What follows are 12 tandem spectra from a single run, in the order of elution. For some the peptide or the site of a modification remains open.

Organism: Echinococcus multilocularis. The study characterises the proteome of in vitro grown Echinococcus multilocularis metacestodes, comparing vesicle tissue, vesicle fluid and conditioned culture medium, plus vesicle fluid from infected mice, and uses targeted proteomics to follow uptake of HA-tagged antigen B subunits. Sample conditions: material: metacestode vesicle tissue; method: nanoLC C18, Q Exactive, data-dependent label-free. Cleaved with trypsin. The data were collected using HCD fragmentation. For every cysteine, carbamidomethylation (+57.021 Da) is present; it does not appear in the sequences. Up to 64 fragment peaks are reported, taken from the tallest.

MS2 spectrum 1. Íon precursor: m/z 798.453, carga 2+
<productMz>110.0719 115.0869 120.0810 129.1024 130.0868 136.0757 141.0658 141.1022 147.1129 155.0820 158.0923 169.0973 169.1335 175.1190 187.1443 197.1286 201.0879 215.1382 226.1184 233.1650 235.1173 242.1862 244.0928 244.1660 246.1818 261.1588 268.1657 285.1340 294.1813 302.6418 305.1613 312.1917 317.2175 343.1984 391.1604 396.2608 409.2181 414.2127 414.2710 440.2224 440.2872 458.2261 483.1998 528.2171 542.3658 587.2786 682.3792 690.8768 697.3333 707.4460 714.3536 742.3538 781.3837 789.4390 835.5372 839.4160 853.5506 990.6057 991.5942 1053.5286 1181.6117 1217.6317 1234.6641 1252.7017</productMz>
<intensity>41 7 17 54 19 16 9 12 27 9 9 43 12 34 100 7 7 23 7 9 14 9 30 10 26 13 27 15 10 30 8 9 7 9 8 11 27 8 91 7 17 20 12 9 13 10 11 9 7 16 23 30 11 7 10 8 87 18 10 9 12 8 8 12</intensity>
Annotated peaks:
immonium H: 110.0719
immonium F: 120.0810
y1-H2O: 129.1024
y1-NH3: 130.0868
internal PA-CO: 141.1022
y1: 147.1129
internal PA: 169.0973
a2: 187.1443
b2-H2O: 197.1286
b2: 215.1382
internal HP: 235.1173
internal LK: 242.1862
internal QD: 244.0928
y2: 246.1818
internal PAV: 268.1657
internal FH: 285.1340
internal PTL-H2O: 294.1813
internal PTL: 312.1917
y3: 317.2175
b3: 343.1984
internal QDF: 391.1604
y4-H2O: 396.2608
y4: 414.2710
b4-H2O: 440.2224
internal PTLK: 440.2872
b4: 458.2261
internal QDFH: 528.2171
y5: 542.3658
b5-H2O: 587.2786
y12-NH3++: 682.3792
y12++: 690.8768
a6: 714.3536
b6: 742.3538
parent-NH3++: 789.4390
y8-H2O: 835.5372
b7: 839.4160
y8: 853.5506
y9: 990.6057
b9: 1053.5286
b10: 1181.6117
y11: 1252.7017
Potential peptides:
  TIQDFHPTLKPAVK as its M+1 isotope | 0.99
Calculated monoisotopic mass: 1593.8879 Da
From protein: Metal dependent protein hydrolase (EmuJ_001092000, A0A068YLV6)

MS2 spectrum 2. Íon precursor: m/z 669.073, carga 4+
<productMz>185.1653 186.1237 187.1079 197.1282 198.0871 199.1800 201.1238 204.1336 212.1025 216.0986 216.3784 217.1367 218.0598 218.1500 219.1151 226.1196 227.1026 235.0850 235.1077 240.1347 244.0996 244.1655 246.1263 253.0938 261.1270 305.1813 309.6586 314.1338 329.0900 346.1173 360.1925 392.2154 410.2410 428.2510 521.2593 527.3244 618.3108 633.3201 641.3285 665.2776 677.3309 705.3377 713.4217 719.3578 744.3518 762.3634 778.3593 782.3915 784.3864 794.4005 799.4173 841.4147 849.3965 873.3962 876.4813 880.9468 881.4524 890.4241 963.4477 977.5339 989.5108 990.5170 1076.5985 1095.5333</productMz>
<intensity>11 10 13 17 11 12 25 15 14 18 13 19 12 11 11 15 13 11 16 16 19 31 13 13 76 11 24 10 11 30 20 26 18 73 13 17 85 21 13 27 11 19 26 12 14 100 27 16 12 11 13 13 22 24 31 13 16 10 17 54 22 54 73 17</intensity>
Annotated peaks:
y2-NH3: 201.1238
y2: 218.1500
b2-H2O: 240.1347
y5++: 261.1270
y3: 305.1813
y6++: 309.6586
internal SPE: 314.1338
y4: 392.2154
y5: 521.2593
y6: 618.3108
b5: 665.2776
y7: 705.3377
y8-H2O: 744.3518
y8: 762.3634
b6: 778.3593
b13++: 784.3864
b14++: 841.4147
b7: 849.3965
y9-NH3: 873.3962
y9: 890.4241
b8: 963.4477
Potential peptides:
  KEYEDLANKFESLNTQGSPESSAK as its M+1 isotope | 0.98
Calculated monoisotopic mass: 2671.2613 Da
From protein: Expressed conserved protein (EmuJ_000234400, A0A087W1Y3)

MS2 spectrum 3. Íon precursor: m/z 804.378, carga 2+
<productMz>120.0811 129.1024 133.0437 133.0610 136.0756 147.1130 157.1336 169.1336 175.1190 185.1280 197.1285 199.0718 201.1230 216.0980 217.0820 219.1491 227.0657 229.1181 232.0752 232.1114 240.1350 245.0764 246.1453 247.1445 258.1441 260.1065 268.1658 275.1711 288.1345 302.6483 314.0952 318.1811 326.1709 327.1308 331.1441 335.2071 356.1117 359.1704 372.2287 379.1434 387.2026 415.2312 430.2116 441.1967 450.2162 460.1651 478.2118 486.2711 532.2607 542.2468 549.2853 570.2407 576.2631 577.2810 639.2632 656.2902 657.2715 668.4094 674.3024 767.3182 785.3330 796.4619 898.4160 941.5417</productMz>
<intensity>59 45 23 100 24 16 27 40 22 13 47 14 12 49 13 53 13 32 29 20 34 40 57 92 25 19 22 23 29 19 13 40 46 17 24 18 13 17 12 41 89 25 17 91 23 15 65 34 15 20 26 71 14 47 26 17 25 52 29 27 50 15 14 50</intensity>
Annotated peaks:
immonium F: 120.0811
immonium C(cam): 133.0437
y1: 133.0610
a2: 219.1491
y2-NH3: 229.1181
y2: 246.1453
b2: 247.1445
b3: 318.1811
internal PVE: 326.1709
internal ACV: 331.1441
internal FAC: 379.1434
internal PVED: 441.1967
a4: 450.2162
internal DESQ: 460.1651
b4: 478.2118
a5: 549.2853
internal PVEDE: 570.2407
b5: 577.2810
internal PVEDES: 657.2715
Potential peptides:
  VFACVPVEDESQLN as its M+1 isotope | 0.85
Calculated monoisotopic mass: 1605.7345 Da
From protein: Cationic amino acid transporter (EmuJ_000914100, A0A068YGP3)

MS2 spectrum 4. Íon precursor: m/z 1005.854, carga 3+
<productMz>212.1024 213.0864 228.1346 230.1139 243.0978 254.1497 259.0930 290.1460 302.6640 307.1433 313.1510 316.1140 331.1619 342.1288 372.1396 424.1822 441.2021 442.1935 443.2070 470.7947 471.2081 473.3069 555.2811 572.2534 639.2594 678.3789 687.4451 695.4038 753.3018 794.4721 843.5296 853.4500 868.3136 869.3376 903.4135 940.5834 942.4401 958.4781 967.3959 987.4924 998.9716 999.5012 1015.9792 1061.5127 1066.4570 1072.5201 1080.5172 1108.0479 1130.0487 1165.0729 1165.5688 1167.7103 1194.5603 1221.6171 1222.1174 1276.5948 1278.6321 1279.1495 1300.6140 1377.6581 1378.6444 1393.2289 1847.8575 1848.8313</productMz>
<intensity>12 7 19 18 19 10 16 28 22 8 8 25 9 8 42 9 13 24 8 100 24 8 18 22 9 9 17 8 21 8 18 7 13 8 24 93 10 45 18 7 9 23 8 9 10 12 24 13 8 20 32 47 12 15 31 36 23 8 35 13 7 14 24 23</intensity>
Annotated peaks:
b2-H2O: 212.1024
b2-NH3: 213.0864
b2: 230.1139
y2: 290.1460
b3-H2O: 313.1510
b3: 331.1619
b4-NH3: 442.1935
y8-H2O++: 443.2070
b5-NH3: 555.2811
b8-NH3: 853.4500
y8: 903.4135
y19++: 958.4781
parent-NH3+++: 999.5012
y20++: 1015.9792
y21++: 1072.5201
y22++: 1108.0479
y23++: 1165.0729
y23++ iso1: 1165.5688
y24++: 1221.6171
y24++ iso1: 1222.1174
Potential peptides:
  QTTQLLNALDGVRPSVSTASAPSTNVDDR as its M+2 isotope | 0.85
Calculated monoisotopic mass: 3012.5112 Da
From protein: Scythe:bat3 (EmuJ_000199600, A0A087W0U6)

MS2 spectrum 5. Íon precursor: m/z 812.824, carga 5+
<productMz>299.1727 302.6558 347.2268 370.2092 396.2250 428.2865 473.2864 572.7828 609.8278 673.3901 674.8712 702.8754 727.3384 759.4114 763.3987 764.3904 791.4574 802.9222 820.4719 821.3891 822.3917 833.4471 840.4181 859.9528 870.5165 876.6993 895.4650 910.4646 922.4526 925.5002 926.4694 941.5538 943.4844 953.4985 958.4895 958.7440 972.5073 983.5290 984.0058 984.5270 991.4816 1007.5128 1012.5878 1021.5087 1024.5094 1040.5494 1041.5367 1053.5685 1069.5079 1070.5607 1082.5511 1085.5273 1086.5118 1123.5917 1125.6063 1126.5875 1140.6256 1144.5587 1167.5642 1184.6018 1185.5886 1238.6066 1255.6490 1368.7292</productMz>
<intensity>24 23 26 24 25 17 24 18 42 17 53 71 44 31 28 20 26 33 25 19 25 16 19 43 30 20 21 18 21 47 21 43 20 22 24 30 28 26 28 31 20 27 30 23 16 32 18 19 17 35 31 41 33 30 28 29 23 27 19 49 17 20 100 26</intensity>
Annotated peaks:
b10++: 572.7828
y10++: 609.8278
y12++: 702.8754
y13++: 759.4114
y14++: 802.9222
y15++: 859.9528
y16++: 895.4650
y24+++: 910.4646
y25+++: 943.4844
y26+++: 972.5073
b9: 1007.5128
b20-H2O++: 1126.5875
b10: 1144.5587
Potential peptides:
  DLSQLHEALHSVQTRPSLQEANSLSVPSYCRPGLLR as its M+1 isotope | 0.85
Calculated monoisotopic mass: 4058.0756 Da
From protein: Microtubule actin cross linking factor 1 (EmuJ_000471500, A0A068Y5P3)

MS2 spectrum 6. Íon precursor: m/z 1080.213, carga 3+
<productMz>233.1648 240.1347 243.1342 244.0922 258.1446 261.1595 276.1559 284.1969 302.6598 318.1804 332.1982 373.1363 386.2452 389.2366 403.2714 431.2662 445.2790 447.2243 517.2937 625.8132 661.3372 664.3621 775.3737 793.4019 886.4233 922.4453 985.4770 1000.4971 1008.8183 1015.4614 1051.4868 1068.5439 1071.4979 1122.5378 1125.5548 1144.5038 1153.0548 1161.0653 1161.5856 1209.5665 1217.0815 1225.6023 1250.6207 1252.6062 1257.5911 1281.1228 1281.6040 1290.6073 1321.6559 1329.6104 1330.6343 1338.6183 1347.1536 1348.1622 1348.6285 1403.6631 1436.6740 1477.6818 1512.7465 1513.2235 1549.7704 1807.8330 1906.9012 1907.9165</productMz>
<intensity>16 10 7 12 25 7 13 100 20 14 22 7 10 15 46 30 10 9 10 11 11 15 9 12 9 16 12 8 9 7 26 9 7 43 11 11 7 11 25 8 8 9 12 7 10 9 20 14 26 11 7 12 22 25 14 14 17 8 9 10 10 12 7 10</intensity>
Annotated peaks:
internal FI-CO: 233.1648
internal EI: 243.1342
internal DQ: 244.0922
y2-H2O: 258.1446
internal FI: 261.1595
y2: 276.1559
b3: 284.1969
internal VAF: 318.1804
internal DQE: 373.1363
y3: 389.2366
a4: 403.2714
b4: 431.2662
internal AFID: 447.2243
y4: 517.2937
y10++: 625.8132
y11++: 661.3372
y5: 664.3621
y13++: 775.3737
y6: 793.4019
y7: 922.4453
b18-NH3++: 985.4770
y26+++: 1008.8183
y8: 1051.4868
y18++: 1068.5439
y9: 1122.5378
y19++: 1125.5548
y20++: 1161.0653
y21-NH3++: 1217.0815
y21++: 1225.6023
y10: 1250.6207
y22-NH3++: 1281.1228
y11: 1321.6559
y23-NH3++: 1338.6183
y23++: 1347.1536
y24++: 1403.6631
y12: 1436.6740
y26++: 1512.7465
y13: 1549.7704
y15: 1807.8330
y16: 1906.9012
y16 iso1: 1907.9165
Potential peptides:
  LVAFIDQEANTKVEEIDAKAEEEFQIEK as its M+2 isotope | 0.99
Calculated monoisotopic mass: 3235.6136 Da
From protein: Vacuolar proton pump subunit E (EmuJ_001118800, A0A068YF61)

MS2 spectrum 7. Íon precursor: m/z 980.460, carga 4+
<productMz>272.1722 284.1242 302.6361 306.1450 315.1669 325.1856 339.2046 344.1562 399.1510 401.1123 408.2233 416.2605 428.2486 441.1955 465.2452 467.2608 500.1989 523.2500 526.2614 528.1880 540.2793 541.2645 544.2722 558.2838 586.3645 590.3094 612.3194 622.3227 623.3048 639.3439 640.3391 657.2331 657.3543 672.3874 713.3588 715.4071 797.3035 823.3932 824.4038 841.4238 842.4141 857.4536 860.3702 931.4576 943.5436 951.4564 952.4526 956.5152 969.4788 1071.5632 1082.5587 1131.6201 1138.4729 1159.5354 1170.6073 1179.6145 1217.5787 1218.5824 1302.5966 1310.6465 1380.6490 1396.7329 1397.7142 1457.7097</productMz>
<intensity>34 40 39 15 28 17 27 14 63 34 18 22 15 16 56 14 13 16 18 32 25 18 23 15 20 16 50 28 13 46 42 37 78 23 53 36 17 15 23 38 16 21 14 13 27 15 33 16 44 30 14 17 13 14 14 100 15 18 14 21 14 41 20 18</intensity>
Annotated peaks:
internal PAD: 284.1242
internal TFG: 306.1450
internal TNV: 315.1669
b3-H2O: 325.1856
internal QTN: 344.1562
internal PADD: 399.1510
y4: 408.2233
y5: 465.2452
internal PIQQ: 467.2608
internal PADDE: 528.1880
b5-H2O: 540.2793
b5-NH3: 541.2645
b5: 558.2838
y11++: 590.3094
y6: 612.3194
b6-H2O: 639.3439
b6-NH3: 640.3391
internal PADDEE: 657.2331
b6: 657.3543
y7: 713.3588
y8-H2O: 823.3932
y8-NH3: 824.4038
y8: 841.4238
y9-H2O: 951.4564
y9-NH3: 952.4526
y9: 969.4788
y10: 1082.5587
y11: 1179.6145
y12: 1310.6465
y13: 1457.7097
Potential peptides:
  LTQTNVPADDEEGTQSGWQTHYFMPIQQTFGFGGK as its M+3 isotope | 0.60
  LTQTNVPADDEEGTQSGWQ(deam)THYFMPIQQTFGFGGK as its M+2 isotope | 0.25
From protein: Activator of 90 kDa heat shock protein ATPase (EmuJ_000241900, A0A087W232)

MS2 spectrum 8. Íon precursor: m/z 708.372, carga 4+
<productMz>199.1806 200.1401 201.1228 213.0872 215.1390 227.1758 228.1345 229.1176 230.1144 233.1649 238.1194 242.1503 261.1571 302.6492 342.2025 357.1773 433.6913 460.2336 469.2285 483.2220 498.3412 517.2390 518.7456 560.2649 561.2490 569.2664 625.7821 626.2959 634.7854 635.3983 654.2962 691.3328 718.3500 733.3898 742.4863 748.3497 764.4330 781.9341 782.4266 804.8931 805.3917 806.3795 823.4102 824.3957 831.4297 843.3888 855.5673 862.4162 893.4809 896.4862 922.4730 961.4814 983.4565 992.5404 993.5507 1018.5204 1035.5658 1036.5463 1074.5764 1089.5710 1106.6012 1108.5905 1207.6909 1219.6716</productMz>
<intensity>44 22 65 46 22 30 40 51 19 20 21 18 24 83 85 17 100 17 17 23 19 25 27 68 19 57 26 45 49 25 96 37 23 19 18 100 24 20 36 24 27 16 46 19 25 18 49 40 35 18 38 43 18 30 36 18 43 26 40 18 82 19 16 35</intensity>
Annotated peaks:
internal IL-CO: 199.1806
internal LN-CO: 200.1401
internal PD: 213.0872
internal IL: 227.1758
internal LN: 228.1345
y2: 261.1571
b8++: 433.6913
b9++: 483.2220
b5: 517.2390
b10++: 518.7456
b11-H2O++: 560.2649
b11++: 569.2664
b12-H2O++: 625.7821
a6: 626.2959
b12++: 634.7854
b6: 654.2962
b13++: 691.3328
b14++: 748.3497
b15++: 804.8931
y6-H2O: 805.3917
y6-NH3: 806.3795
y6: 823.4102
y15++: 896.4862
y7: 922.4730
y8-NH3: 1018.5204
y8: 1035.5658
y9-NH3: 1089.5710
y9: 1106.6012
y10: 1219.6716
Potential peptides:
  TSGRDHPDVATMLNILALVYRDQNK as its M+3 isotope | 0.99
Calculated monoisotopic mass: 2826.4447 Da
From protein: Kinesin light chain (EmuJ_000211900, A0A087W1F0)

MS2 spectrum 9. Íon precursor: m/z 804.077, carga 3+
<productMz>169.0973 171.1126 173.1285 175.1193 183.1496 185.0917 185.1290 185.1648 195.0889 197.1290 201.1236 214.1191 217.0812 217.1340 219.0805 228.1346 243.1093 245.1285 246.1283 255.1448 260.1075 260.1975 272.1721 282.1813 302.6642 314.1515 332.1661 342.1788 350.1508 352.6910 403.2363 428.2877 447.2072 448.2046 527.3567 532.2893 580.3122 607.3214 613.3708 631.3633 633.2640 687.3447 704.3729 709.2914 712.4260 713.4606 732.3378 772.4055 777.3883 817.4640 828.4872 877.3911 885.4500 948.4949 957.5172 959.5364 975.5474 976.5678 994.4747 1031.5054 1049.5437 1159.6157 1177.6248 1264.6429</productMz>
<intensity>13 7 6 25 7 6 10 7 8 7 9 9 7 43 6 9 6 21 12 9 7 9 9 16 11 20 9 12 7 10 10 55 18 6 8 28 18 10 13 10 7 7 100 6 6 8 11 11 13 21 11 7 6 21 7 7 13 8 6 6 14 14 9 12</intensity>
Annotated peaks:
y1: 175.1193
b2: 219.0805
internal IGG: 228.1346
b3-H2O: 314.1515
b3: 332.1661
internal VQN: 342.1788
y6++: 352.6910
y3: 403.2363
y4-H2O: 532.2893
y5: 607.3214
y6-NH3: 687.3447
y6: 704.3729
b7: 772.4055
y7: 817.4640
y8: 948.4949
b9: 1031.5054
y9: 1049.5437
y12: 1264.6429
Potential peptides:
  MSLVQNVVCIGGTTMLPGFVER as its M+2 isotope | 0.99
Calculated monoisotopic mass: 2407.2062 Da
From protein: Actin protein 10 (EmuJ_000151250, A0A087VZQ1)

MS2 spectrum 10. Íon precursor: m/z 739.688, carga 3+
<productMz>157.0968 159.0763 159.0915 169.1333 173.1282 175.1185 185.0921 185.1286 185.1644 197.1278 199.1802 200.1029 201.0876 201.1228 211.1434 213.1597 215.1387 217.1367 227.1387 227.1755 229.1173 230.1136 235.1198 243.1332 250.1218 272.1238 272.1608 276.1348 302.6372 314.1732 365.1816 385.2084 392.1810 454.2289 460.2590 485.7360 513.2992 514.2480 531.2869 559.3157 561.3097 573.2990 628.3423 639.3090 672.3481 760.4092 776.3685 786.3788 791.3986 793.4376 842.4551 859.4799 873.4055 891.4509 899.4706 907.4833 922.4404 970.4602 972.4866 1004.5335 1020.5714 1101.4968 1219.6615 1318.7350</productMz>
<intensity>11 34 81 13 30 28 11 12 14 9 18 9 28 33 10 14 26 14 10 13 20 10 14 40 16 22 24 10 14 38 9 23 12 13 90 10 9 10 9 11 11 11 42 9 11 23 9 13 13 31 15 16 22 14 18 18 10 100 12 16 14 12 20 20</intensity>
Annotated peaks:
immonium W: 159.0915
y1: 175.1185
a2: 217.1367
y8++: 485.7360
b5: 573.2990
y5: 639.3090
y6: 786.3788
y7: 873.4055
y8: 970.4602
y9: 1101.4968
Potential peptides:
  LMTQVVEQWMPSFTEFSR as its M+1 isotope | 0.85
Calculated monoisotopic mass: 2215.0442 Da
From protein: E3 SUMO protein ligase RanBP2 (EmuJ_000906500, A0A068Y9F1)

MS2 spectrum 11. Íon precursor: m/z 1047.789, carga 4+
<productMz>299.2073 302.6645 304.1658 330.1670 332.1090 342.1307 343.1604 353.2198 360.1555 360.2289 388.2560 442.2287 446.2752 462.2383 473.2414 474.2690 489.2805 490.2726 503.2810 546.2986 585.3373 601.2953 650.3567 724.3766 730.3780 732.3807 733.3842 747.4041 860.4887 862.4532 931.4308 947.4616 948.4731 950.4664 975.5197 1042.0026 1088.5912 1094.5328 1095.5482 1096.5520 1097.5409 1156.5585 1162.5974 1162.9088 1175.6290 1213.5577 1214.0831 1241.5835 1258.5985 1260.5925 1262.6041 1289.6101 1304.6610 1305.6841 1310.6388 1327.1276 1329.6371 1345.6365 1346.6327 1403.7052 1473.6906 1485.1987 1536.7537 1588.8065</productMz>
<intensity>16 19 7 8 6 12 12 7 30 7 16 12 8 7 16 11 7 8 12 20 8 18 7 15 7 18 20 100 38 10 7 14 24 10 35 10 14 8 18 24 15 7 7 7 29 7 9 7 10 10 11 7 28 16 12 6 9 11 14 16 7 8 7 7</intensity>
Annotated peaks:
internal FVG: 304.1658
internal ESL: 330.1670
internal DPE: 342.1307
internal GGID: 343.1604
internal PFD: 360.1555
b3: 360.2289
y3: 388.2560
a5: 446.2752
internal DLPF: 473.2414
b5: 474.2690
y4: 503.2810
internal PFDLQ: 601.2953
y5: 650.3567
y6-NH3: 730.3780
y6: 747.4041
y7: 860.4887
y8: 975.5197
y9: 1088.5912
b20++: 1162.5974
y10: 1175.6290
y11: 1304.6610
y14: 1588.8065
Potential peptides:
  IFVGGIDPELTEERIKEYFSQFGQVESLDLPFDLQK as its M+1 isotope | 0.90
Calculated monoisotopic mass: 4186.1150 Da
From protein: Heterolocus tagous nuclear ribonucleoprotein (EmuJ_001150100, A0A068YNJ6)

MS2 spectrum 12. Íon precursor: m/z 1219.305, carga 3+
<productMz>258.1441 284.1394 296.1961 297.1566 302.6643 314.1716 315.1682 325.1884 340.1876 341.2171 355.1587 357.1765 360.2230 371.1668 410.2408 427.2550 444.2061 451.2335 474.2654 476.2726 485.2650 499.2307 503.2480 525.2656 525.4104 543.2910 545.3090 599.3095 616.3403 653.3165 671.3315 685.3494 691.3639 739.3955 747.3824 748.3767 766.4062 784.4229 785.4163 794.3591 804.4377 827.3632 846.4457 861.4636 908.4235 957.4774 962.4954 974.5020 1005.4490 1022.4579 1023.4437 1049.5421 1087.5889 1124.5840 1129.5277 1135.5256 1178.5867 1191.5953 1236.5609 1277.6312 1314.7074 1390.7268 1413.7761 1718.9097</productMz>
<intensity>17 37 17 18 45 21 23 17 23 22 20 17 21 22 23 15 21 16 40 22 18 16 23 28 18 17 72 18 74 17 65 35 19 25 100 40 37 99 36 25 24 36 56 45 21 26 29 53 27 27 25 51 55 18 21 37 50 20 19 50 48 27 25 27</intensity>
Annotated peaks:
internal VQI: 341.2171
b4: 357.1765
y3: 360.2230
internal AANN: 371.1668
b5: 444.2061
y4: 474.2654
b6-H2O: 525.2656
y5: 545.3090
y6-NH3: 599.3095
y6: 616.3403
b7-H2O: 653.3165
b7: 671.3315
y7: 747.3824
b8-H2O: 766.4062
b8: 784.4229
y8: 846.4457
y9-NH3: 957.4774
y9: 974.5020
y10: 1087.5889
y12: 1314.7074
y13: 1413.7761
y16: 1718.9097
Potential peptides:
  AVGESVQIP(ox)LEYYQNNITGFVNLLQVMAANNVK as its M+3 isotope | 0.90
Calculated monoisotopic mass: 3651.8607 Da
From protein: UDP-glucose 4-epimerase (EmuJ_000984800, A0A068YIL7)